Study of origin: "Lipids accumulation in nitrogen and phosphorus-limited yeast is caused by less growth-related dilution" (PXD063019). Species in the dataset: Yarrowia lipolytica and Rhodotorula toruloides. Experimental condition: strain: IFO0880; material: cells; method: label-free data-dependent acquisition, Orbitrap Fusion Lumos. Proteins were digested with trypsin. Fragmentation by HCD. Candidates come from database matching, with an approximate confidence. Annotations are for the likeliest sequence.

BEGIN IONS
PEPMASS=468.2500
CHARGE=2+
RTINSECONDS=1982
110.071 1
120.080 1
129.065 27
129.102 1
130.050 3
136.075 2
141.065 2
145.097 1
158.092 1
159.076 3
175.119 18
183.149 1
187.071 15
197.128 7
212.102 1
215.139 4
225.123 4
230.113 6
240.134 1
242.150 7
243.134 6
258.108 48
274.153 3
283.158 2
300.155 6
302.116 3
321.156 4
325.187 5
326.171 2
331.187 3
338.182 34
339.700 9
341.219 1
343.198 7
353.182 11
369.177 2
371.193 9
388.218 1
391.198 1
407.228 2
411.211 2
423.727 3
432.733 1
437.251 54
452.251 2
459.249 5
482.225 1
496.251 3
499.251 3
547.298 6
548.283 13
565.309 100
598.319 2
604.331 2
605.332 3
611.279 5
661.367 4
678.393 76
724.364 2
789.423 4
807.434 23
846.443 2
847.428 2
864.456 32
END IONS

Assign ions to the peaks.
y1 at 175.12; y2 at 338.18; y3 at 437.25; y4 at 565.31; y4(2+) at 283.16; y5 at 678.39; y5(2+) at 339.70; y6 at 807.43; y7 at 864.46; y7(2+) at 432.73; b2 at 129.07; b3 at 258.11; b4 at 371.19; b5 at 499.25; b6 at 598.32; y1-NH3 at 158.09; y2-NH3 at 321.16; y4-H2O at 547.30; y4-NH3 at 548.28; y5-NH3 at 661.37; y5-NH3(2+) at 331.19; y6-H2O at 789.42; y7-H2O at 846.44; y7-NH3 at 847.43; y7-H2O(2+) at 423.73; b4-H2O at 353.18; b5-NH3 at 482.23; a3 at 230.11; a4 at 343.20; prec-H2O(2+) at 459.25; internal-GE-CO at 159.08; internal-GE at 187.07; internal-EL-CO at 215.14; internal-EL-H2O at 225.12; internal-LQ at 242.15; internal-EL at 243.13; internal-GEL at 300.16; internal-LQV at 341.22; internal-QVY at 391.20; imm. Y at 136.08

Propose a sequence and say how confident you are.
  AGELQVYR [99%]

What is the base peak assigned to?
m/z 565.309 = y4; the last 4 residues (QVYR), charge 1+.

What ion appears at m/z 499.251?
The ion b5 accounts for m/z 499.251: the first 5 residues (AGELQ), charge 1+.